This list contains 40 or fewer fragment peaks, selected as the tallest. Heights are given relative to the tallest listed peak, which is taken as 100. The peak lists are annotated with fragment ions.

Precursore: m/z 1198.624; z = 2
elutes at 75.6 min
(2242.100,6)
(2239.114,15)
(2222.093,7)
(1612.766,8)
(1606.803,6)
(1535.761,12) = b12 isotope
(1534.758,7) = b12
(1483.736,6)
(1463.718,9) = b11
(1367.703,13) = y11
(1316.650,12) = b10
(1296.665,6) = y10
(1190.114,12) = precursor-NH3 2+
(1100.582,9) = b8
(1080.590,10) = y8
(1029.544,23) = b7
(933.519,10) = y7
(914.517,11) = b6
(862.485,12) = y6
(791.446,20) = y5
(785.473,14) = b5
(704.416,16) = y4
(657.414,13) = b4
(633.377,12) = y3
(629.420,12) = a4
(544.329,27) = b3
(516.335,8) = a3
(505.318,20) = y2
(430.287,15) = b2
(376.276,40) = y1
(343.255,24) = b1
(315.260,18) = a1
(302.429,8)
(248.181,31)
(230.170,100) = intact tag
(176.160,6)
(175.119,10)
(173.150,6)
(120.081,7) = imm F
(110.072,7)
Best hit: [TMT6plex]-LSNLQEDASEFAASAQEK[TMT6plex]
Confidence: 99%
Alternatives: -
PTMs: a TMT 6/10/11-plex tag on the N-terminus and a TMT 6/10/11-plex tag on K18
Monoisotopic mass: 2395.2273 Da
Intensity explained: 81%
Bonds covered: 16 of 17
Stretches of unproven order: S9-E10

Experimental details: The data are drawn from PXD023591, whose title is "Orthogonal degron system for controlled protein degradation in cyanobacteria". Material from Synechococcus elongatus PCC 7942 = FACHB-805 was analysed. Sample conditions: strain: PCC 7942; method: TMT labelling, nanoLC-MS/MS Q Exactive HF-X, HCD DDA; mixed conditions: uninduced, 2 h induced, 4 h induced degron system (3 replicates each). Peptides were produced with trypsin as the protease.